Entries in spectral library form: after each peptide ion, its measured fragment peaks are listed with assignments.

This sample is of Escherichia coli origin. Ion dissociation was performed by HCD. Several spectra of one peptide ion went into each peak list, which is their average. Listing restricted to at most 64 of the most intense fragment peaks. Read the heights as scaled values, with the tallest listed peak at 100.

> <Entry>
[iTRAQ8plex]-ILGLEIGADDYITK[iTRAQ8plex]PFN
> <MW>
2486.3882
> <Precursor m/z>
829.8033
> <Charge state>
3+
#m/e	Height [%]	label
101.072	21
102.056	57	immonium E
110.072	43
130.066	19
133.062	21	y1
136.077	100	immonium Y
139.088	30
141.094	18
141.104	25
143.101	33
145.101	44
145.111	21
147.109	34
149.118	26
157.099	14
159.093	23
163.112	17
166.103	30
175.120	24
197.130	16
201.125	20
201.185	83
203.185	20
205.192	34
213.089	24
217.135	90
219.195	73
221.196	20
223.203	26
225.124	13
229.120	16
231.099	29
243.136	15
245.130	68
259.095	26
280.132	39	y2
281.188	13
305.212	57	intact tag
323.224	23
377.185	86	y3
388.287	20
418.298	83	b1
451.318	100
461.305	16
517.328	15
531.383	29	b2
561.368	18
562.355	57
568.207	25
579.380	51
588.407	25	b3
645.412	13
681.288	17
692.462	34
701.492	25	b4
796.315	26
910.541	18	y5
943.622	19	b6
982.395	34
998.498	13
1095.477	27
1224.525	21
1279.619	13
1301.733	24	b10
//
Assignment confidence: secure, 99%

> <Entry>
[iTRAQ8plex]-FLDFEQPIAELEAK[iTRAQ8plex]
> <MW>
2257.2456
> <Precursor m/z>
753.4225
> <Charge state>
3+
#m/e	Height [%]	label
101.072	26	immonium Q
102.056	34	immonium E
129.067	7
130.066	9
136.076	7
139.087	12
141.103	9
143.100	16
145.101	16
145.110	9
147.109	13
149.117	12
159.092	43
166.102	8
169.134	11
173.093	7	int(AE-CO)
183.150	82	int(PI-CO)
197.129	12
201.088	20	int(AE)
201.184	38
203.184	13
205.191	15
211.145	33	int(PI)
215.140	14	int(EL-CO)
219.194	40
221.195	13
223.202	15
240.099	12
243.135	12	int(EL)
277.119	13	int(FE)
282.182	26	int(PIA)
305.210	20	intact tag
314.173	7	int(IAE)
388.744	8
404.278	10
411.228	19	int(PIAE)
451.318	65	y1
452.275	36
478.757	11
517.366	7
522.354	65	y2
565.364	23	b2
580.360	8
591.311	9
632.391	7
633.384	12	y3-H2O
651.398	40	y3
679.416	7
680.392	71	b3
761.438	10
764.485	18	y4
776.483	25
827.461	35	b4
893.524	13	y5
956.505	42	b5
964.563	26	y6
973.531	11
989.548	8
1056.567	9	a6
1084.564	100	b6
1086.571	18
1117.613	8
1174.700	8	y8
1188.647	16
//
Assignment confidence: secure, 99%

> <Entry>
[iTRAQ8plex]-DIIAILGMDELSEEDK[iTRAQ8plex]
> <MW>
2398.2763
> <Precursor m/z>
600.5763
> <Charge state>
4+
#m/e	Height [%]	label
102.055	27	immonium E
104.053	19	immonium M
139.087	5
141.093	4
141.103	4
143.100	4
145.101	8
145.110	8
147.110	8
153.107	5
157.134	9
161.075	12	int(GM-CO)
163.099	7
163.111	11
165.117	4
166.102	14
175.119	4
181.122	4
185.056	4
189.069	12	int(GM)
189.088	13	int(SE-CO)
199.072	9	int(SE-H2O)
201.183	29
203.122	5
203.184	10
205.122	7
205.191	9
207.129	5
217.082	18	int(SE)
219.194	31
221.194	8
223.201	9
241.081	5	int(EE-H2O)
245.077	37	int(DE)
247.074	14	int(MD)
259.094	4	int(EE)
304.096	15	int(GMD)
305.210	14	intact tag
323.706	17
358.162	10	int(DEL)
359.225	20
369.206	4
376.119	10	int(MDE)
415.767	9
417.182	9	int(LGMD)
420.238	65	b1
433.140	4	int(GMDE)
442.182	4
451.316	56	y1
505.325	16	a2
532.323	5
533.322	75	b2
566.343	35	y2
646.407	53	b3
647.332	25
648.356	8
677.374	4	y3-H2O
695.384	24	y3
717.444	100	b4
761.369	11
824.426	12	y4
830.528	36	b5
911.464	26	y5
1024.530	4
//
Assignment confidence: secure, 99%